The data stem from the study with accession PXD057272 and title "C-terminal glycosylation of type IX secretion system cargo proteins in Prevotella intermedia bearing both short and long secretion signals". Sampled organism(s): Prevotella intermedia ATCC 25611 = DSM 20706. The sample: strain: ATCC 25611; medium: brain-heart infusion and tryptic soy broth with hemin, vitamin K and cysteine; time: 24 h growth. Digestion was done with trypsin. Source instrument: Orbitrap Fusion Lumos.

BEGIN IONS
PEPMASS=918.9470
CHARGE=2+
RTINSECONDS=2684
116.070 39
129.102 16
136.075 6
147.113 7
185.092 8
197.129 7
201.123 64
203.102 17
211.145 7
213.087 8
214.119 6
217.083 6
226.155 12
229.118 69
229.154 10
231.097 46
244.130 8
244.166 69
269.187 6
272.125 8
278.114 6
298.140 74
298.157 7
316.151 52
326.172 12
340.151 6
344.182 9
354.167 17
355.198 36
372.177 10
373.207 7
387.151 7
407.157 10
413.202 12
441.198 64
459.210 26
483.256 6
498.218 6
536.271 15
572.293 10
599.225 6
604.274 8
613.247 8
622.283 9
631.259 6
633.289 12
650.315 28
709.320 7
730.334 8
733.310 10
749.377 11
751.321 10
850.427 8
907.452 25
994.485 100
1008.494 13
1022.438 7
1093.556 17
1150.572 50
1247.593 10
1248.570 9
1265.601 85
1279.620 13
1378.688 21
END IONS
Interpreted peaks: 147.113: y1 +K, 244.166: y2 +P, 373.207: y3 +E, 536.271: y4 +Y, 650.315: y5 +N, 749.377: y6 +V, 850.427: y7 +T, 907.452: y8 +G, 994.485: y9 +S, 1279.620: y12 +DGI, 229.118: b2 +DL, 316.151: b3 +S, 129.102: y1-H2O, 226.155: y2-H2O, 355.198: y3-H2O, 633.289: y5-NH3, 298.140: b3-H2O, 201.123: a2, 214.119: internal-VN, 217.083: internal-SE, 278.114: internal-NY, 407.157: internal-NYE, 136.075: Imm-Y
First choice: DLSEIDGISGTVNYEPK
Estimated confidence: firm, 99%
PTMs: none
Mass error: +0.3 ppm
Intensity explained: 50%
Bonds covered: 12 of 16
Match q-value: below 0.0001